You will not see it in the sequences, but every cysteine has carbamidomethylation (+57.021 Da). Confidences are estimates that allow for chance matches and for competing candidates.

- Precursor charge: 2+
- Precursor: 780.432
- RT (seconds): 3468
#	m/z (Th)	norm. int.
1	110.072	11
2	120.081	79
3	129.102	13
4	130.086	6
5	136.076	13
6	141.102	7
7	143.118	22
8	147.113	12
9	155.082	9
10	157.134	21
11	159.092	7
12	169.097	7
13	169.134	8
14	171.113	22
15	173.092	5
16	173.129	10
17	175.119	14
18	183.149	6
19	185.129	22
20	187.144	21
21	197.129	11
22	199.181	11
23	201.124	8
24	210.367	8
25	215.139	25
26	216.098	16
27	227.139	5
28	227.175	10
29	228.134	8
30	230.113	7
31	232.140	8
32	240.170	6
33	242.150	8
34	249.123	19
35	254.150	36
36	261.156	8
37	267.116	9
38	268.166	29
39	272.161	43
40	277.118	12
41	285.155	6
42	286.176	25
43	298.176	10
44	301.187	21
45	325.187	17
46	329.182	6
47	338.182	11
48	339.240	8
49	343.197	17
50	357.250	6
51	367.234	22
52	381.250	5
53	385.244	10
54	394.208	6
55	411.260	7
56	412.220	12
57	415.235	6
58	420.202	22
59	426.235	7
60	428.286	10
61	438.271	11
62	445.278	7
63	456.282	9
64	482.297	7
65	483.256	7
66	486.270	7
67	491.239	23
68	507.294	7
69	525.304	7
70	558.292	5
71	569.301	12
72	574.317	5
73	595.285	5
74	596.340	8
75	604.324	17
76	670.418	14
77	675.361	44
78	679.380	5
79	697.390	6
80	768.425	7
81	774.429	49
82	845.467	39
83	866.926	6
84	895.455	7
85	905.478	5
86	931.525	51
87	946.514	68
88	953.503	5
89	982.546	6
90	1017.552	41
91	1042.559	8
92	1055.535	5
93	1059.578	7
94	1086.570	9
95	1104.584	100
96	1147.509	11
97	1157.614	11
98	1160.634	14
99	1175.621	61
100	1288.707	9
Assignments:
m/z 1104.584: y12
m/z 946.514: y10
m/z 1175.621: y13
m/z 774.429: y8
m/z 675.361: y7
m/z 272.161: b3
m/z 1017.552: y11
m/z 845.467: y9
m/z 254.150: b3-H2O
m/z 268.166: int(TLA-H2O)
m/z 286.176: int(TLA)
m/z 215.139: int(IT)
m/z 491.239: y5
m/z 185.129: int(LA)
m/z 367.234: b4-H2O
m/z 143.118: a2
m/z 420.202: y4
m/z 171.113: b2
m/z 187.144: int(IT-CO)
m/z 157.134: int(LA-CO)
m/z 604.324: y6
m/z 343.197: int(LASA)
m/z 175.119: y1
m/z 197.129: int(IT-H2O)
m/z 438.271: b5-H2O
m/z 1157.614: y13-H2O
m/z 428.286: a5
m/z 385.244: b4
m/z 1288.707: y14
m/z 456.282: b5
m/z 1086.570: y12-H2O
m/z 155.082: int(AT-H2O)
m/z 232.140: y2
m/z 242.150: int(AVA)
m/z 596.340: b7-H2O
m/z 230.113: int(ASA)
m/z 768.425: b9-H2O
m/z 525.304: b6-H2O
m/z 357.250: a4
m/z 697.390: b8-H2O
m/z 173.092: int(AT)
Plausible peptides:
1. GITLASATAVALAGMGR (99%)
Modifications: none
Formula: C66H118N20O21S
Share of listed intensity explained: 60%
Cleavages seen: 14 of 16
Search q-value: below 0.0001
Protein match: Orotate phosphoribosyltransferase (pyrE, Q0KF45)

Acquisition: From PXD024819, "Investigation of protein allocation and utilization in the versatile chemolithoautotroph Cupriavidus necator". The sample comes from Cupriavidus necator H16. Sample details: strain: H16 (DSM 428); genome: GCA_000009285.2; material: whole cells; setting: chemostat steady state; medium: minimal medium, ammonium limitation (fructose carbon source); dilution rate: 0.20 per hour. The enzyme used for digestion was trypsin. Fragment spectra were generated by HCD and measured on Q Exactive HF.